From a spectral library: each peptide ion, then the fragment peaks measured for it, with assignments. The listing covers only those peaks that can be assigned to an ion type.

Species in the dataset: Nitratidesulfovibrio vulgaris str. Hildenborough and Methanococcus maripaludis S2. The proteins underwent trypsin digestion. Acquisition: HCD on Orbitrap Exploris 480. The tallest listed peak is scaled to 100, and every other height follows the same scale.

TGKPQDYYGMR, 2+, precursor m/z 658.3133
175.120 = 5 <y1>
186.124 = 16 <internal-GK>
226.121 = 2 <internal-PQ>
269.162 = 3 <b3-H2O>
287.173 = 7 <b3>
341.148 = 2 <internal-PQD>
363.182 = 2 <y3>
384.227 = 1 <b4>
504.213 = 1 <internal-PQDY>
506.718 = 3 <y8-NH3++>
515.229 = 19 <y8++>
526.244 = 3 <y4>
579.276 = 10 <y9++>
607.787 = 2 <y10++>
627.310 = 1 <b6>
649.303 = 2 <precursor-H2O++>
649.795 = 3 <precursor-NH3++>
689.310 = 12 <y5>
804.336 = 8 <y6>
915.373 = 2 <y7-NH3>
932.398 = 8 <y7>
1011.442 = 1 <y8-H2O>
1012.427 = 3 <y8-NH3>
1029.451 = 100 <y8>
Conf.: very strong

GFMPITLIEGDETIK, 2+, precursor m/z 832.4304
104.053 = 38 <imm(M)>
120.081 = 6 <imm(F)>
129.102 = 100 <y1-H2O>
130.087 = 5 <y1-NH3>
147.113 = 13 <y1>
177.102 = 19 <a2>
183.150 = 38 <internal-PI-CO>
205.098 = 24 <b2>
211.145 = 19 <internal-PI>
215.140 = 10 <internal-IT>
294.182 = 9 <internal-PIT-H2O>
312.192 = 19 <internal-PIT>
336.136 = 7 <b3>
342.185 = 7 <internal-MPI>
361.247 = 8 <y3>
425.279 = 14 <internal-PITL>
433.189 = 5 <b4>
490.292 = 8 <y4>
538.365 = 7 <internal-PITLI>
655.867 = 9 <y12-H2O++>
656.363 = 10 <y12-NH3++>
662.337 = 25 <y6>
664.870 = 27 <y12++>
667.404 = 5 <internal-PITLIE>
730.386 = 7 <y13++>
791.380 = 41 <y7>
904.466 = 43 <y8>
1017.548 = 30 <y9>
1118.596 = 63 <y10>
1231.684 = 14 <y11>
1328.733 = 51 <y12>
Conf.: strong

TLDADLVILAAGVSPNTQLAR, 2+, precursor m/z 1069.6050
175.120 = 19 <y1>
215.140 = 8 <b2>
300.155 = 10 <internal-LDA>
399.223 = 8 <internal-ADLV>
415.183 = 10 <internal-LDAD>
488.235 = 8 <a5>
498.219 = 14 <b5-H2O>
516.237 = 16 <b5>
611.308 = 18 <b6-H2O>
629.318 = 21 <b6>
710.373 = 24 <b7-H2O>
728.387 = 34 <b7>
799.447 = 48 <y7>
841.476 = 17 <b8>
886.479 = 67 <y8>
985.541 = 26 <y9>
1042.569 = 100 <y10>
1113.605 = 78 <y11>
1184.644 = 66 <y12>
1297.728 = 47 <y13>
1321.749 = 24 <b14-H2O>
1410.814 = 42 <y14>
1509.868 = 11 <y15>
1651.880 = 21 <b17>
Conf.: very strong

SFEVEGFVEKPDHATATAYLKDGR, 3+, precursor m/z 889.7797
110.072 = 27 <imm(H)>
120.081 = 12 <imm(F)>
175.120 = 11 <y1>
207.114 = 100 <a2>
232.142 = 50 <y2>
235.109 = 75 <b2>
364.152 = 98 <b3>
463.222 = 23 <b4>
751.418 = 16 <y6>
758.386 = 23 <y14++>
822.444 = 30 <y7>
878.446 = 14 <y16-NH3++>
884.111 = 23 <precursor-NH3+++>
886.949 = 14 <y16++>
887.456 = 29 <y16++ M+1>
923.498 = 22 <y8>
936.492 = 21 <y17++>
994.536 = 16 <y9>
1010.023 = 11 <y18++>
1010.527 = 24 <y18++ M+1>
1030.029 = 11 <y19-NH3++>
1038.543 = 41 <y19++>
1094.553 = 34 <y20-NH3++>
1095.572 = 32 <y10>
1103.072 = 39 <y20++>
1152.605 = 14 <y21++>
1166.626 = 15 <y11>
1208.602 = 12 <y22-NH3++>
1303.680 = 16 <y12>
1515.769 = 20 <y14>
1516.766 = 26 <y14 M+1>
Conf.: very strong

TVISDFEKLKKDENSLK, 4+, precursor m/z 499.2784
120.081 = 4 <imm(F)>
129.102 = 13 <y1-H2O>
130.087 = 2 <y1-NH3>
147.113 = 7 <y1>
173.129 = 100 <a2>
183.113 = 3 <b2-H2O>
185.165 = 17 <internal-VI-CO>
201.124 = 24 <b2>
203.067 = 2 <internal-SD>
213.160 = 6 <internal-VI>
260.197 = 2 <y2>
417.224 = 2 <y7++>
461.270 = 2 <y4>
479.177 = 2 <internal-SDFE>
493.615 = 5 <y12+++>
531.953 = 4 <y13+++>
537.811 = 2 <y9++>
560.966 = 27 <y14+++>
590.314 = 5 <y5>
598.661 = 29 <y15+++>
601.858 = 6 <y10++>
666.379 = 6 <y11++>
705.344 = 7 <y6>
739.916 = 18 <y12++>
788.416 = 3 <y13-H2O++>
797.430 = 30 <y13++>
831.939 = 5 <y14-H2O++>
832.441 = 7 <y14-NH3++>
833.437 = 7 <y7>
840.946 = 86 <y14++>
961.537 = 5 <y8>
1074.627 = 4 <y9>
Conf.: very strong